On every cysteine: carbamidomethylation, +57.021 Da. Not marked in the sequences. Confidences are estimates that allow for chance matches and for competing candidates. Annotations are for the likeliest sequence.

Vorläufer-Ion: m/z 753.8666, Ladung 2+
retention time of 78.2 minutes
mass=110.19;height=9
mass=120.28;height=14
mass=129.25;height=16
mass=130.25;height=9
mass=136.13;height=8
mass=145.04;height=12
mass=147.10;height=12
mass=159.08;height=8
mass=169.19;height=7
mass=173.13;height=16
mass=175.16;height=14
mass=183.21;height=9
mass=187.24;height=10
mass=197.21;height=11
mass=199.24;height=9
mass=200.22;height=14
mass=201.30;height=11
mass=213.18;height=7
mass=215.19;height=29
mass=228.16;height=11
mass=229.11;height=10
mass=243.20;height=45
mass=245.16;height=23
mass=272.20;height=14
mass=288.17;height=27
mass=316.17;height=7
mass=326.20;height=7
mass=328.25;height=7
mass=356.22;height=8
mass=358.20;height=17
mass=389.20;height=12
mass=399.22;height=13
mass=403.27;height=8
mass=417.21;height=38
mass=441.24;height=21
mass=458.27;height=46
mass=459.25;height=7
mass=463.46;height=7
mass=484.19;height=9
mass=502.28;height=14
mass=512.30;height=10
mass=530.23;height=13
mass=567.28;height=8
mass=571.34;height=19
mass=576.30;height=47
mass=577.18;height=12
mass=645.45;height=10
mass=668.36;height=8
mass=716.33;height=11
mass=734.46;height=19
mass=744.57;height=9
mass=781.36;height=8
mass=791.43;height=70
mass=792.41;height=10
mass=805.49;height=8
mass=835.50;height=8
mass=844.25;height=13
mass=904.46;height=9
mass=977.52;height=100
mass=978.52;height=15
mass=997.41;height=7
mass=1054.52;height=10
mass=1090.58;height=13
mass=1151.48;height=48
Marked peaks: [(175.16, "y1 +R"), (458.27, "y4 +PGE"), (571.34, "y5 +L"), (734.46, "y6 +Y"), (791.43, "y7 +G"), (977.52, "y8 +W"), (1090.58, "y9 +I"), (173.13, "b2 +TA"), (288.17, "b3 +D"), (417.21, "b4 +E"), (530.23, "b5 +I"), (716.33, "b6 +W"), (441.24, "y4-17"), (399.22, "b4-18"), (512.30, "b5-18"), (145.04, "a2"), (389.20, "a4"), (502.28, "a5"), (136.13, "imm(Y)"), (159.08, "imm(W)"), (459.25, "y4 13C"), (792.41, "y7 13C"), (978.52, "y8 13C")]
Candidate peptides:
  TADEIWGYLPGER (prob. 99%)
Elemental formula: C68H99N17O22 | Monoisotopic mass: 1505.7151 Da | Precursor mass error: +2.4 ppm | Explained intensity: 49% | Bond coverage: 9 of 12 | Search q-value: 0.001

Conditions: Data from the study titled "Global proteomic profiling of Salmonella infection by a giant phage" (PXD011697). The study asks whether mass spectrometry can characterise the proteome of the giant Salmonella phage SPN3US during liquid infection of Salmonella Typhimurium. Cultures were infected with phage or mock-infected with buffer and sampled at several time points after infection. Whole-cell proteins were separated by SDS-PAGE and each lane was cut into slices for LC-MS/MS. Digest: trypsin. The data come from Orbitrap Fusion Lumos. Fragment m/z values are accurate only to about 0.5.